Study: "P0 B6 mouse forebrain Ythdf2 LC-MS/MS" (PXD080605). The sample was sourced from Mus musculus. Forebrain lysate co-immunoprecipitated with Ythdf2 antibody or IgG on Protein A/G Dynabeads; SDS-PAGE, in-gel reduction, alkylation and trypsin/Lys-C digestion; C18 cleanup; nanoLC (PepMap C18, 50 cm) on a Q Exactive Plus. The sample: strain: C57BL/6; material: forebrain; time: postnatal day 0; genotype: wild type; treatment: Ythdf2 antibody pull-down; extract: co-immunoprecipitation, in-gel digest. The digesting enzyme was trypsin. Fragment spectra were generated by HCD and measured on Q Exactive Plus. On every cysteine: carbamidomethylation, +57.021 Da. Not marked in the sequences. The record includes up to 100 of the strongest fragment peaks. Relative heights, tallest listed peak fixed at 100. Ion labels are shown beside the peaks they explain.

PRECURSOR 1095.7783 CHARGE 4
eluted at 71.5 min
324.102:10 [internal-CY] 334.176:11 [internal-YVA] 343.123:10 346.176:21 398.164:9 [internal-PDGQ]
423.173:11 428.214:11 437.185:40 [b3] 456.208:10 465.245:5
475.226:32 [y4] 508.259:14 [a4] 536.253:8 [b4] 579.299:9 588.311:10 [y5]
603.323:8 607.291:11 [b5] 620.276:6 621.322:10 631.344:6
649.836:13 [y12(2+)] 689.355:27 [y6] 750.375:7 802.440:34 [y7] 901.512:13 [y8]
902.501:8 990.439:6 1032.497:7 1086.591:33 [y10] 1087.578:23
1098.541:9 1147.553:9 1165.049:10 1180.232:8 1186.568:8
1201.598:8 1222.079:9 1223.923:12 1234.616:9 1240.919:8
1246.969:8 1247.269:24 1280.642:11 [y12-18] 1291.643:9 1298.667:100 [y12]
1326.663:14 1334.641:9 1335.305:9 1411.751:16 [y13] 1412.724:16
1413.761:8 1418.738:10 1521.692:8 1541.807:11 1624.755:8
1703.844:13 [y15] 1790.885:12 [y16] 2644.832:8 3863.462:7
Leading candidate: LCYVALDFEQEM(ox)VTAAASSSLERSYELPDGQVITIGNER selected as M+2 (0.85)
PTMs: oxidation on M12; Formula: C188H297N49O67S2; Calculated mass: 4377.0781 Da; Explained intensity: 51%; Backbone bonds with an ion: 13 of 38; Source protein: Beta-actin-like protein 2 (Actbl2, Q8BFZ3); Location: 217-255; Neutral mass: 4379.084 Da (M+2 peak)